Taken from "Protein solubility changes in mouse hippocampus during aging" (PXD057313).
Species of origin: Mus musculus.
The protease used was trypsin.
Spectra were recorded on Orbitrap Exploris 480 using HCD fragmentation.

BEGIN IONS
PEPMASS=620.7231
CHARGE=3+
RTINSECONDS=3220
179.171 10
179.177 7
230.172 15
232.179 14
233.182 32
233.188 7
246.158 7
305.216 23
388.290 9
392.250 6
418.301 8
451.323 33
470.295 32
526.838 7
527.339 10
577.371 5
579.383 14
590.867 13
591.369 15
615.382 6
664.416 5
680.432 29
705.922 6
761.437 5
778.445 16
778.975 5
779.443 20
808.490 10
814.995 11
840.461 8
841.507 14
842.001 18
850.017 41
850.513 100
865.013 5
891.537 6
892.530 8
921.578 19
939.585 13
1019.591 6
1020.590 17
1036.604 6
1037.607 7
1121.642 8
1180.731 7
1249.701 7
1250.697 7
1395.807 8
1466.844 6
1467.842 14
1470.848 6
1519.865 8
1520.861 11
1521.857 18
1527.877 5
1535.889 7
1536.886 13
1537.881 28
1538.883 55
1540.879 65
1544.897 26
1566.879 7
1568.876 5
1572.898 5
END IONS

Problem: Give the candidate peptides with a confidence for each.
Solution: [+304.2071]-SK[+304.2071]DLQTQK[+304.2071], 0.99

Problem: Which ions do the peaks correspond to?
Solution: 305.22: tag ion; 392.25: b1; 451.32: y1; 470.30: b3++; 526.84: b4++; 527.34: b4++ iso1; 579.38: y2; 590.87: b5++; 591.37: b5++ iso1; 680.43: y3; 808.49: y4; 921.58: y5; 939.59: b3; 1036.60: y6; 1037.61: y6 iso1; 1180.73: b5

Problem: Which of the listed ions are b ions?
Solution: b1, b3, b4 and b5.

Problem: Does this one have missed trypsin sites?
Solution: 1, located after K2.

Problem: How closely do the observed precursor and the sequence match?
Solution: Error in ppm: +9.5 (calculated m/z 620.7172).